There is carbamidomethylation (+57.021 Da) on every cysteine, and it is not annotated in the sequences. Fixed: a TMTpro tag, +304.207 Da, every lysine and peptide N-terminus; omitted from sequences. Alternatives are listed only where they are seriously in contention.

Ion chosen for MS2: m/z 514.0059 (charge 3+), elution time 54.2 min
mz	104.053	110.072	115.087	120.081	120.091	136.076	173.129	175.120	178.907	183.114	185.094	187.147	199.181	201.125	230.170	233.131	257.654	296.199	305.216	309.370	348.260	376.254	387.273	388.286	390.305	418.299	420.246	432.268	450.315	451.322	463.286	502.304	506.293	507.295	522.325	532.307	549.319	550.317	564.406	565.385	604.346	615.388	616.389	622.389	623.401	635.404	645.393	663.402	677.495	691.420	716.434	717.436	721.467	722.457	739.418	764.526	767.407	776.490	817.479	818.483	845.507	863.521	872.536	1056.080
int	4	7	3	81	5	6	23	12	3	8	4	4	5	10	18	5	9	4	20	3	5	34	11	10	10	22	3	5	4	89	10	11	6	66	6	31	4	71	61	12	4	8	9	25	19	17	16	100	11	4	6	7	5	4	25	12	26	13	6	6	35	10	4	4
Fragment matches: 173.129: internal SL-28, 183.114: internal SL-18, 201.125: internal SL, 305.216: tag ion, 348.260: a1, 376.254: b1, 451.322: y1, 463.286: b2, 522.325: a3, 532.307: b3-18, 550.317: b3, 564.406: y2, 635.404: a4, 645.393: b4-18, 663.402: b4, 677.495: y3, 764.526: y4, 776.490: b5, 845.507: b6-18, 863.521: b6
Assignment: ASSLISLLK, secure
Modifications: only the fixed ones | Formula: C58[13C]14H128N12[15N]4O19 | Calculated mass: 1538.9893 Da | Precursor error: +4.3 ppm | Share of listed intensity explained: 54% | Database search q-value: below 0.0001 | Observed mass: 1538.996 Da
Likely co-fragmented peptide: IFGVTTLDIVR [z=3] - 175.120: y1, 387.273: y3, 502.304: y4, 615.388: y5, 622.389: b3, 716.434: y6, 817.479: y7

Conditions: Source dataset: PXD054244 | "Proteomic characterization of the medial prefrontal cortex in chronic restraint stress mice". This sample is of Mus musculus origin. Recorded for this sample: material: medial prefrontal cortex. Enzymatic digestion was performed using trypsin. Recorded on Orbitrap Fusion Lumos.